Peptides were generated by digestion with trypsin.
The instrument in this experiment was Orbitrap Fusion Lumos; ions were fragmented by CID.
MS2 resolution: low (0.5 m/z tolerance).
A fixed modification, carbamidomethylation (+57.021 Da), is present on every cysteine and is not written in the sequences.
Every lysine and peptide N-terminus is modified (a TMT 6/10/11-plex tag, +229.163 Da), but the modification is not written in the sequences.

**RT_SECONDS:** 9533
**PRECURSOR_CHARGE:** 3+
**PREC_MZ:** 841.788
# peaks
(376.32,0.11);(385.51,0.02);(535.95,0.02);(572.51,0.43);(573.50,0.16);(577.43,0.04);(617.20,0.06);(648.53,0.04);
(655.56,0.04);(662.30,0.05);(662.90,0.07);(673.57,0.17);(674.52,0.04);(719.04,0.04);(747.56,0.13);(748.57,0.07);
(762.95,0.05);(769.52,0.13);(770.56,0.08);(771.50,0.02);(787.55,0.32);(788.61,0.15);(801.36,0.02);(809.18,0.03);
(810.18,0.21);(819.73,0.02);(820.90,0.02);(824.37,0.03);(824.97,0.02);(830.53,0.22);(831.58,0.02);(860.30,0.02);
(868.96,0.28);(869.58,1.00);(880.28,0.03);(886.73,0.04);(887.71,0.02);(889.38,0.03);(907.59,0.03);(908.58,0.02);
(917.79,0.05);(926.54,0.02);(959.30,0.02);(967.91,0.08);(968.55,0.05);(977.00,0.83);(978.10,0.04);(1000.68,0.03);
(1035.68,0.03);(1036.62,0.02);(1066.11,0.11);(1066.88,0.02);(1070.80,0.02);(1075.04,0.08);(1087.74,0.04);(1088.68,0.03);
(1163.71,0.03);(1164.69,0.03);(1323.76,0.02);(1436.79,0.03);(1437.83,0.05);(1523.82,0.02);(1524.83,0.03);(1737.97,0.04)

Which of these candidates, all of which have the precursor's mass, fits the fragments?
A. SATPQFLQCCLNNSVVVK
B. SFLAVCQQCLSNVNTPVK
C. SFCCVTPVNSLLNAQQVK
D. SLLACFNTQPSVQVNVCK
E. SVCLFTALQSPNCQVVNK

B, which is SFLAVCQQCLSNVNTPVK. Totals of matched b and y ions: 3 for A, 18 for B, 3 for C, 4 for D and 3 for E.

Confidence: secure
Matched peaks:
ion	m/z
y1	376.32
y3	572.51
y3 iso1	573.50
b3	577.43
b4	648.53
y4-H2O	655.56
y4	673.57
y4 iso1	674.52
b10^2	719.04
b5	747.56
b5 iso1	748.57
y5-H2O	769.52
y5	787.55
y5 iso1	788.61
y12^2	809.18
b13^2	868.96
y6	886.73
y6 iso1	887.71
b6	907.59
b6 iso1	908.58
y7	1000.68
b7	1035.68
b7 iso1	1036.62
y8	1087.74
y8 iso1	1088.68
b8	1163.71
b8 iso1	1164.69
b9	1323.76
b10	1436.79
b11	1523.82
b11 iso1	1524.83